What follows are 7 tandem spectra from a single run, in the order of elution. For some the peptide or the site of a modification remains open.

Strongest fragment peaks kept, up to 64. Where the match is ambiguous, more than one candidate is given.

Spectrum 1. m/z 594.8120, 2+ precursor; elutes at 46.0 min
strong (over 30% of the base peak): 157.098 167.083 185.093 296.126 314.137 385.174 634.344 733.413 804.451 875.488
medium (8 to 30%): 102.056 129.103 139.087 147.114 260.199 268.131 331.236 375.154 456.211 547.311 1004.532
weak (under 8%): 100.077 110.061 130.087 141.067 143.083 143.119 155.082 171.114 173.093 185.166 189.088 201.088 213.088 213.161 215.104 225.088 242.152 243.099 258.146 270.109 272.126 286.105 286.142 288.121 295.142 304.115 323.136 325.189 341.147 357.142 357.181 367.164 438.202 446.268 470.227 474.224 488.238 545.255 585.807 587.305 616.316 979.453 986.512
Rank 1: unidentified

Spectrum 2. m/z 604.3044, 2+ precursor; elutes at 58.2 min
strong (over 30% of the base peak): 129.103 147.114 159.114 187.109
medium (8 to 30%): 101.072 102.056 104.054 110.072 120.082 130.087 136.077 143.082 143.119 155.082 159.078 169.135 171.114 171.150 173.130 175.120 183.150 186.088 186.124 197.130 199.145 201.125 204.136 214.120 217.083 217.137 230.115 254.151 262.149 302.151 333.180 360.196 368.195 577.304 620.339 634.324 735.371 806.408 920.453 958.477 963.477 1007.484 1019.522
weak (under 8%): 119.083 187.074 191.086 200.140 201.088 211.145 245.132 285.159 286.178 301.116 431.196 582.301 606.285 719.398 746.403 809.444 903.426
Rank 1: LMDEVGISSTR 60%
What each peak is: 102.056 (imm. E), 104.054 (imm. M), 175.120 (y1), 217.137 (a2), 245.132 (b2), 620.339 (y6), 719.398 (y7), 963.477 (y9)
Probably co-isolated: SVVNATGPFADK (2+, m/z 603.31): 147.114 (y1), 187.109 (b2), 286.178 (b3), 333.180 (y3), 634.324 (y6), 735.371 (y7), 806.408 (y8), 920.453 (y9), 1019.522 (y10)

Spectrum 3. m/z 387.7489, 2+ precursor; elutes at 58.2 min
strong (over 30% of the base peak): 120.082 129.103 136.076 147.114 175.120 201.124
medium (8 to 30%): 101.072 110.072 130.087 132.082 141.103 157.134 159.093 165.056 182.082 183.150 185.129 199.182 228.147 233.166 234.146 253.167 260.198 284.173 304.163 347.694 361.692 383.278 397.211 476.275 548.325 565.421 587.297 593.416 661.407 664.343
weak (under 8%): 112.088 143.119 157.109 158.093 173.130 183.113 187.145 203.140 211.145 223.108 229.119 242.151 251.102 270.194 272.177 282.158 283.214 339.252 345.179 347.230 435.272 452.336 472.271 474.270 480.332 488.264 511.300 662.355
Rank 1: unidentified

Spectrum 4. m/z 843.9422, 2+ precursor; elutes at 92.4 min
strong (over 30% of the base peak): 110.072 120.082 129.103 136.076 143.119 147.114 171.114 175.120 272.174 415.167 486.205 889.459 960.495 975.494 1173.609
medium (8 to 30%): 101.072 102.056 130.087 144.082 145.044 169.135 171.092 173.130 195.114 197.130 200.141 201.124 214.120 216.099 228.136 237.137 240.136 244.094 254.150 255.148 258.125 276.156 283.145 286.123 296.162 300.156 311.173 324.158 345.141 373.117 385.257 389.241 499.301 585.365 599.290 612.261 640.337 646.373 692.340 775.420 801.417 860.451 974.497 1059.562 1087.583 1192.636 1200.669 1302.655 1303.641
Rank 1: no confident match

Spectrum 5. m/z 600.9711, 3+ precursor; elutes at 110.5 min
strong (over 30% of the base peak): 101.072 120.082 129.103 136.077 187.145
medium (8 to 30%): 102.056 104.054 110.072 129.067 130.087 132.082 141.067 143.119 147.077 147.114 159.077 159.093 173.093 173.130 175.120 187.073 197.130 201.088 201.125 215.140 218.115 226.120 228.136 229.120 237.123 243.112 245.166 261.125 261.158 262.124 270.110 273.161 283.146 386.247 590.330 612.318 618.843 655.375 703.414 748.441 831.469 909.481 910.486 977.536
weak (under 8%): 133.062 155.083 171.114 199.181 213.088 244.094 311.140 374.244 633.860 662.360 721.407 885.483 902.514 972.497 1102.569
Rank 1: no peptide assigned

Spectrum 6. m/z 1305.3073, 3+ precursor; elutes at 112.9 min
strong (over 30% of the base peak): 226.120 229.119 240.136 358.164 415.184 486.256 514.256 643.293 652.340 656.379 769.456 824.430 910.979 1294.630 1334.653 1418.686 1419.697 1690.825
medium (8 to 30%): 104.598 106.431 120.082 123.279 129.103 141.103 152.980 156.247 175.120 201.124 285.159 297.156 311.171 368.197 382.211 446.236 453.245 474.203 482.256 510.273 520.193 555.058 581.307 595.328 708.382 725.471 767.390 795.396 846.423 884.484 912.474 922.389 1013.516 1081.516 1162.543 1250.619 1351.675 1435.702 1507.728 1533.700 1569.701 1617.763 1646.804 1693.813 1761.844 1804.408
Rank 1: unknown

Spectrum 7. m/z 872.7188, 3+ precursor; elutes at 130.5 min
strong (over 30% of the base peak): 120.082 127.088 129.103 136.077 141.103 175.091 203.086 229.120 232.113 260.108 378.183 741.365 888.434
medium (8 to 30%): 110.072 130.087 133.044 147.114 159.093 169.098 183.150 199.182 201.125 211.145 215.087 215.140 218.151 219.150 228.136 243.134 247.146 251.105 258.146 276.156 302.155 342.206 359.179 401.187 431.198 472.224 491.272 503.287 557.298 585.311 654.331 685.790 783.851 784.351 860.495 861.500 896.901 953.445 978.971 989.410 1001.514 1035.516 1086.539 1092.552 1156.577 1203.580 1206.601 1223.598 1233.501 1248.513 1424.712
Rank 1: no confident match
A peptide near this m/z would explain some peaks: C[+57.0215]VVDDKVDSDDYSDLFSYIC[+57.0215]AK (3+, m/z 872.05): 147.114 (y1), 218.151 (y2), 260.108 (b2), 378.183 (y3), 654.331 (y5), 741.365 (y6), 888.434 (y7), 1001.514 (y8), 1248.513 (b11)

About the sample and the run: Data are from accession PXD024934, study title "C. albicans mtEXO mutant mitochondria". Source organism: Candida albicans. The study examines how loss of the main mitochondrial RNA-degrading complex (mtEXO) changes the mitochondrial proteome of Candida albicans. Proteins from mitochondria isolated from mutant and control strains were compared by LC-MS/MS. Conditions of this sample: material: isolated mitochondria; extract: FASP trypsin digest. The peptides come from proteins digested with trypsin. Acquisition details: instrument LTQ Orbitrap Elite, fragmentation HCD.